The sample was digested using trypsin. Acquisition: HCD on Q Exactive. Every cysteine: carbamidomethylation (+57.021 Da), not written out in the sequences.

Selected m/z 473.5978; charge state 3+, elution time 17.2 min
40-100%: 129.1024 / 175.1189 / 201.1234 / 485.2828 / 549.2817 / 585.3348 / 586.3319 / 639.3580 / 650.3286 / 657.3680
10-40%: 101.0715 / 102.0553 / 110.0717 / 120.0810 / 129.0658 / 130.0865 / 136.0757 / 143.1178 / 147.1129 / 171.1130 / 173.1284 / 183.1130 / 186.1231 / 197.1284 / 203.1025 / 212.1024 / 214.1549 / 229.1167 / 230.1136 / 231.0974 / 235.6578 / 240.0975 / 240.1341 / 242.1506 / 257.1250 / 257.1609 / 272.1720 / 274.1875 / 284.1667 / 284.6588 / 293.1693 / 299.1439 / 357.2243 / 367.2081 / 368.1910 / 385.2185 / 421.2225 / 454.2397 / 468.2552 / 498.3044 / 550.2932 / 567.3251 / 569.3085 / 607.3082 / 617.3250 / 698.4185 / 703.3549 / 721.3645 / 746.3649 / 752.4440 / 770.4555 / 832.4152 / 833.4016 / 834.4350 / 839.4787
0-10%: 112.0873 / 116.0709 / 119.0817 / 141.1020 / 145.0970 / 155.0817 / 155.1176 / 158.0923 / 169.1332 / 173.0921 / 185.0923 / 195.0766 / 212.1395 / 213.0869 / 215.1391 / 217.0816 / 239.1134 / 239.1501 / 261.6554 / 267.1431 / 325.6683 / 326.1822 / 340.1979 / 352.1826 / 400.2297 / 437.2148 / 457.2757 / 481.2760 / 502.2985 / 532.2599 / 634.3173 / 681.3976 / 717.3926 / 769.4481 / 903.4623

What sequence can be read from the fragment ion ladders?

Given a precursor m/z of 473.5978 and a charge of 3+, the neutral mass equals 1417.772 Da.

y ladder, starting at 19.018 for water plus a proton, read from the C-terminus:
y1 175.1189: +156.1011 = R
y2 274.1875: +99.0686 = V
y3 421.2225: +147.0350 = M(+15.99)
y4 549.2817: +128.0592 = Q
y5 650.3286: +101.0469 = T
y6 721.3645: +71.0359 = A
From the final y ion to the whole peptide (MH+): 697.41 = a gap that this step does not resolve

b series, reading in from the N-terminus, initial value a proton (1.007):
b2 257.1609: +256.1536 = a gap (could be K + Q, in either order)
b3 385.2185: +128.0576 = Q
b4 498.3044: +113.0859 = L/I
b5 585.3348: +87.0304 = S
b6 698.4185: +113.0837 = L/I

Together the steps give [256.1536]QLSLATQM(+15.99)VR, with each open stretch written as its mass. Read L as L or I.

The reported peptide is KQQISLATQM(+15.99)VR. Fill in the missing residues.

Gap 256.1536 -> KQ (256.154)
The whole peptide comes to 1417.771 Da, against 1417.772 measured.

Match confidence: almost certain
Annotated peaks: imm. Q (101.0715) | imm. R-NH3 (112.0873) | b2-H2O++ (120.0810) | y1-NH3+ (158.0923) | y1+ (175.1189) | b2-H2O+ (239.1501) | b2-NH3+ (240.1341) | b2+ (257.1609) | y2+ (274.1875) | b5-H2O++ (284.1667) | b5-NH3++ (284.6588) | b5++ (293.1693) | y5++ (325.6683) | y6-H2O++ (352.1826) | a3+ (357.2243) | b3-H2O+ (367.2081) | b3-NH3+ (368.1910) | b3+ (385.2185) | y3+ (421.2225) | b4-NH3+ (481.2760) | y4-CH4SO+ (485.2828) | b4+ (498.3044) | y4-NH3+ (532.2599) | y4+ (549.2817) | b5-H2O+ (567.3251) | b5+ (585.3348) | y5-CH4SO+ (586.3319) | y5+ (650.3286) | y6-CH4SO+ (657.3680) | b6-NH3+ (681.3976) | b6+ (698.4185) | y6-H2O+ (703.3549) | y6+ (721.3645) | y7-CH4SO+ (770.4555) | y8-H2O+ (903.4623)